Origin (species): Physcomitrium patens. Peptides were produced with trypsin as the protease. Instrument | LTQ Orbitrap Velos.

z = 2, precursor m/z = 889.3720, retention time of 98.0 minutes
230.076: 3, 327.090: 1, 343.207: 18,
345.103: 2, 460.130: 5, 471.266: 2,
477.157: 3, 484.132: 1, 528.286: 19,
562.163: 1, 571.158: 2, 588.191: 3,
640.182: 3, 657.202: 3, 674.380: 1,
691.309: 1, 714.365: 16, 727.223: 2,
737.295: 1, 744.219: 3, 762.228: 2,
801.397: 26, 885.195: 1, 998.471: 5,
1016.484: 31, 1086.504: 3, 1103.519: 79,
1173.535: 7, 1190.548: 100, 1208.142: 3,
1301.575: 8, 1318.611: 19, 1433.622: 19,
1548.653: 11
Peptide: NDDDQSSQSSWGQPAR (0.99)
Molecular formula: C70H104N24O31 | Precursor mass error: -0.3 ppm | Intensity explained: 92% | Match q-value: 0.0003 | Protein match: EndoU domain-containing protein (LOC112291561, A0A2K1JI12) | Species: Physcomitrium patens | Measured neutral mass: 1776.729 Da | Order not shown by the fragments: N1-D2, Q8-S9, P14-R16
Assigned peaks: b2 = 230.076; b3-H2O = 327.090; y3 = 343.207; b3 = 345.103; b4 = 460.130; y4 = 471.266; y5 = 528.286; b5-NH3 = 571.158; b5 = 588.191; b6-H2O = 657.202; y6 = 714.365; y7 = 801.397; y9-H2O = 998.471; y9 = 1016.484; y10 = 1103.519; y11 = 1190.548; y12-NH3 = 1301.575; y12 = 1318.611; y13 = 1433.622; y14 = 1548.653